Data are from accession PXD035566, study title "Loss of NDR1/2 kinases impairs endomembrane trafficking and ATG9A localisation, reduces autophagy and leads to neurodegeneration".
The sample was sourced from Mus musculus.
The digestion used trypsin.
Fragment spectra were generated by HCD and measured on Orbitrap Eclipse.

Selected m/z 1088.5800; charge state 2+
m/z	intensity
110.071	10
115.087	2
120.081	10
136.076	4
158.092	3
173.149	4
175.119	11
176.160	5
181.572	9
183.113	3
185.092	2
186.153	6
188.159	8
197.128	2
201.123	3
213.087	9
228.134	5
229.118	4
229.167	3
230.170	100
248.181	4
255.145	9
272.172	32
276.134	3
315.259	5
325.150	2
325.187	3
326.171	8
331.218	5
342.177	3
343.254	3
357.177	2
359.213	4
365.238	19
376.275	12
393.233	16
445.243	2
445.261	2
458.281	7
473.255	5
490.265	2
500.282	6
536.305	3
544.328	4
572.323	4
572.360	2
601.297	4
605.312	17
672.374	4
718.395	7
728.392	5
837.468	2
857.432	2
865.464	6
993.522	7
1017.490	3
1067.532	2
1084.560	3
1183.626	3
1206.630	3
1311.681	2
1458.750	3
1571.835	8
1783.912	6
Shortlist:
#1 [TMT6plex]-YPDLFQVNLEVEVEPR (99%)
Mods: a TMT 6/10/11-plex tag on the N-terminus | Elemental formula: C97[13C]4H155N22[15N]O30 | Calculated monoisotopic mass: 2175.1415 Da | Error: +1.8 ppm | Share of listed intensity explained: 72% | Bonds covered: 12 of 15 | Protein: Cyclin-G-associated kinase (Gak, Q99KY4) | Protein's organism: Mus musculus | Neutral mass: 2175.145 Da
Labelled peaks: {"230.17": "whole tag", "272.17": "y2", "365.24": "a1", "605.31": "b3", "393.23": "b1", "175.12": "y1", "120.08": "imm. F", "255.15": "y2-NH3", "213.09": "internal-PD", "1571.84": "y13", "326.17": "internal-PDL", "993.52": "b6", "718.40": "b4", "1783.91": "y15", "865.46": "b5", "500.28": "y4", "228.13": "internal-QV", "728.39": "y6", "229.12": "internal-DL", "136.08": "imm. Y", "601.30": "internal-PDLFQ", "1084.56": "y9", "1183.63": "y10", "201.12": "internal-DL-CO", "158.09": "y1-NH3", "276.13": "internal-FQ", "1458.75": "y12", "1206.63": "b8", "342.18": "internal-QVN", "1067.53": "y9-NH3", "357.18": "internal-NLE", "1311.68": "y11", "185.09": "internal-PD-CO", "837.47": "a5", "857.43": "y7"}